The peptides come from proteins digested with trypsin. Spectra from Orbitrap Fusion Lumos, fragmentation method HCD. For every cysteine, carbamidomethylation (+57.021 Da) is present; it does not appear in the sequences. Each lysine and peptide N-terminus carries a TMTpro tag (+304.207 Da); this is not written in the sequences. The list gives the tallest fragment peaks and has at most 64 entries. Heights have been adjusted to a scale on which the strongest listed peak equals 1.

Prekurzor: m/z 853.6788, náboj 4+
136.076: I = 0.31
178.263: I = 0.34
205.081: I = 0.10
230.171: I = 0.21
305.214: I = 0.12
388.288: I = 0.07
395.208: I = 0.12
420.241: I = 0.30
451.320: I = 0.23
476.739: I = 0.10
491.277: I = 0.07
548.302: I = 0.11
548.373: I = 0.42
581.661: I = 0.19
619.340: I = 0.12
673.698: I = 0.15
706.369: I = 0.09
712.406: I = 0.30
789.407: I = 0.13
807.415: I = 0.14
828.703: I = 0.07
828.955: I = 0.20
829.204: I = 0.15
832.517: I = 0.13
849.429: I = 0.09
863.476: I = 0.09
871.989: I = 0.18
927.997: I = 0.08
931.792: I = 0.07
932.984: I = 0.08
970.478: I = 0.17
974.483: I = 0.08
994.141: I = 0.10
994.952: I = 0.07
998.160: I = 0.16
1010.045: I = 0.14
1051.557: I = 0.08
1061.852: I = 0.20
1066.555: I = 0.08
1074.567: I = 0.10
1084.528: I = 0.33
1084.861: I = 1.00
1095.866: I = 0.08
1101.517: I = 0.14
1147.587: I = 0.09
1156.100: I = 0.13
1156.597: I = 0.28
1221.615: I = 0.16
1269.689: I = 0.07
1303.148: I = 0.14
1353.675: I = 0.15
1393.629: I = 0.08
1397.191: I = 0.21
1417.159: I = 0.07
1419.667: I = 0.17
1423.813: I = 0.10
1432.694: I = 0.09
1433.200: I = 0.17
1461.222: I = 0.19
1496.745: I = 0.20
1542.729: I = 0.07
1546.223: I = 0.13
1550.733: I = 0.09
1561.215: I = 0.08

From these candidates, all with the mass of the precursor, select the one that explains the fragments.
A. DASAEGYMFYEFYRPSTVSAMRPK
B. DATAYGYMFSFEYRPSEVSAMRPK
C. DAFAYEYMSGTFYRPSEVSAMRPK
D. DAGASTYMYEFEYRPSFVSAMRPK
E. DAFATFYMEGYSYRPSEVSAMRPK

D. The b and y ion matches total 9 for A, 10 for B, 10 for C, 29 for D and 9 for E.

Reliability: very strong
Interpreted peaks: 548.373 = y2; 136.076 = imm. Y; 712.406 = y10++; 420.241 = b1; 1156.597 = y16++ M+1; 451.320 = y1; 1397.191 = y20++; 1496.745 = y23++; 581.661 = y12+++; 1461.222 = y22++; 871.989 = y12++; 970.478 = b7; 998.160 = y23+++; 1221.615 = y17++; 1353.675 = y19++; 673.698 = y14+++; 807.415 = b6; 1101.517 = b8; 1303.148 = y18++; 1010.045 = y14++; 789.407 = b6-H2O; 1156.100 = y16++; 305.214 = cleaved tag; 619.340 = b4; 548.302 = b3; 1423.813 = y10; 1074.567 = y15++; 706.369 = b5; 849.429 = parent-NH3++++; 1147.587 = y16-NH3++; 863.476 = y12-NH3++; 927.997 = y13-NH3++; 1393.629 = b10; 974.483 = y22+++; 491.277 = b2; 994.952 = b14++; 931.792 = y20+++